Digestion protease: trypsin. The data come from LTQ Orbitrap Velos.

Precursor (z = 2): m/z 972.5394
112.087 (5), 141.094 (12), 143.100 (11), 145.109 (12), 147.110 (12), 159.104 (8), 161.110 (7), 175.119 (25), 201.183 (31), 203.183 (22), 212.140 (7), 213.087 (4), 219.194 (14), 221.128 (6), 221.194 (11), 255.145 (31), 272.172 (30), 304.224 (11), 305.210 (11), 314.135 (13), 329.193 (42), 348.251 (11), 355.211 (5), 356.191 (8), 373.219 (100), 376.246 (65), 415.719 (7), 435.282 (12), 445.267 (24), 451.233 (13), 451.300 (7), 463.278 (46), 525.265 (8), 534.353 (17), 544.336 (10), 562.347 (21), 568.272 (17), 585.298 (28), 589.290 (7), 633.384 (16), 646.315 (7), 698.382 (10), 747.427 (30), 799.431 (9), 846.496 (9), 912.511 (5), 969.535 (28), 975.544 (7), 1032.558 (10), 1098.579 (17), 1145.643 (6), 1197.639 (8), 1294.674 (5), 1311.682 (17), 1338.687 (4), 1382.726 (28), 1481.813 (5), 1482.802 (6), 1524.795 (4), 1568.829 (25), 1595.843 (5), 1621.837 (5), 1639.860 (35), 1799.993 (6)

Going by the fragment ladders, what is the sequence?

Charge 2+ and m/z 972.5394 put the neutral mass of the precursor at 1943.064 Da.

Here is the y series, read from the C-terminus and starting from water plus a proton (19.018):
y1 175.119: +156.101 = R
y2 272.172: +97.053 = P
y3 373.219: +101.047 = T
y5 585.298: +212.079 = maybe D + P; order not shown
y6 698.382: +113.084 = L/I
y7 799.431: +101.049 = T
y8 912.511: +113.080 = L/I
y9 969.535: +57.024 = G
y10 1098.579: +129.044 = E
y11 1197.639: +99.060 = V
y12 1311.682: +114.043 = N
y13 1382.726: +71.044 = A
y14 1481.813: +99.087 = V
y15 1568.829: +87.016 = S
What is left from the last y ion to MH+: 375.24 = A with the terminal +304.21

b ladder as read from the N-terminus, with a proton (1.007) as the base:
b1 376.246: +375.239 = A with the terminal +304.21
b2 463.278: +87.032 = S
b3 562.347: +99.069 = V
b4 633.384: +71.037 = A
b5 747.427: +114.043 = N
b6 846.496: +99.069 = V
b7 975.544: +129.048 = E
b8 1032.558: +57.014 = G
b9 1145.643: +113.085 = L/I

Partial sequence: (itraq8)-ASVANVEGLTL{212.079}TPR. Any L could be I.

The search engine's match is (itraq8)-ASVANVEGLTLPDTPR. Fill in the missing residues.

- PD: calculated 212.080, observed 212.079
The peptide's calculated mass is 1943.063 Da.

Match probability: 99%
Fragment ions: {"112.087": "immonium R-NH3", "175.119": "y1", "213.087": "internal-PD", "255.145": "y2-NH3", "272.172": "y2", "305.210": "intact tag", "314.135": "internal-PDT", "348.251": "a1", "355.211": "y3-H2O", "356.191": "y3-NH3", "373.219": "y3", "376.246": "b1", "435.282": "a2", "445.267": "b2-H2O", "463.278": "b2", "534.353": "a3", "544.336": "b3-H2O", "562.347": "b3", "568.272": "y5-NH3", "585.298": "y5", "633.384": "b4", "698.382": "y6", "747.427": "b5", "799.431": "y7", "846.496": "b6", "912.511": "y8", "969.535": "y9", "975.544": "b7", "1032.558": "b8", "1098.579": "y10", "1145.643": "b9", "1197.639": "y11", "1294.674": "y12-NH3", "1311.682": "y12", "1382.726": "y13", "1481.813": "y14", "1568.829": "y15"}